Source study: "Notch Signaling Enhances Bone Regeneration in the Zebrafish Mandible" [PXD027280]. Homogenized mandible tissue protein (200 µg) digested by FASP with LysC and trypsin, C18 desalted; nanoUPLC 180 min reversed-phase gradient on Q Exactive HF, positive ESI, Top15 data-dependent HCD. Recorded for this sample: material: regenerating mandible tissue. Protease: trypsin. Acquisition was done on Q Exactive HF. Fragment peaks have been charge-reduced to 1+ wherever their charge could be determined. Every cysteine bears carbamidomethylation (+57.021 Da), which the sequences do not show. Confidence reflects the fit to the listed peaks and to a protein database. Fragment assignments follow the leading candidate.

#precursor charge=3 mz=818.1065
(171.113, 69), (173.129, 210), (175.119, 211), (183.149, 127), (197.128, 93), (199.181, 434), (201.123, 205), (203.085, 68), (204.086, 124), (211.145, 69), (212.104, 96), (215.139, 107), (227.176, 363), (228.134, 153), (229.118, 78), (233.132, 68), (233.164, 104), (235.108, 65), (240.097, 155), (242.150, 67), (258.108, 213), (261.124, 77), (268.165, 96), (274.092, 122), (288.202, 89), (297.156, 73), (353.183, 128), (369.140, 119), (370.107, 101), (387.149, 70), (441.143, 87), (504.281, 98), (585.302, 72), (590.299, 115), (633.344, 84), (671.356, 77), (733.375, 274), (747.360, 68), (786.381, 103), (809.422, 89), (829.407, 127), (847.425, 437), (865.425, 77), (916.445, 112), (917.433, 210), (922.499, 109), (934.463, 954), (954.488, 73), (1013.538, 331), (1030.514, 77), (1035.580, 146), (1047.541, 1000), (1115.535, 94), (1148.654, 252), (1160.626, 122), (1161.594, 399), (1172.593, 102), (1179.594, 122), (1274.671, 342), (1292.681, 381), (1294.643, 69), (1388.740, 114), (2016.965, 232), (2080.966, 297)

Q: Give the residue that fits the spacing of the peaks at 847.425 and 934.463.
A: Observed 87.038, residue mass 87.032, matched to serine (S).

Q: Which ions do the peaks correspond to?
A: 175.119 (y1+ +R); 288.202 (y2+ +I); 504.281 (y4+ +SE); 733.375 (y6+ +TQ); 847.425 (y7+ +N); 934.463 (y8+ +S); 1047.541 (y9+ +L); 1160.626 (y10+ +I); 1388.740 (y12+ +DL); 258.108 (b2+ +EQ); 1179.594 (b11+); 590.299 (b11++); 1292.681 (b12+ +L); 829.407 (y7-H2O+); 916.445 (y8-H2O+); 917.433 (y8-NH3+); 1030.514 (y9-NH3+); 240.097 (b2-H2O+); 353.183 (b3-H2O+); 1161.594 (b11-H2O+); 1274.671 (b12-H2O+); 173.129 (LS-CO internal); 197.128 (TL-H2O internal); 199.181 (LI-CO internal); 201.123 (LS internal); 215.139 (TL internal); 227.176 (LI internal); 229.118 (DL internal); 242.150 (QL internal)

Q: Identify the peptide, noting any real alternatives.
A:
1) EQLATLIHSADLILSNTQSEIR, very high

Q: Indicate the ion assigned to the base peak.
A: m/z 1047.541 is identified as y9+, representing the last 9 residues (LSNTQSEIR), charge 1+.

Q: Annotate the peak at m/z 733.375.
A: The annotation at m/z 733.375 is y6+, which stands for the last 6 residues (TQSEIR), charge 1+.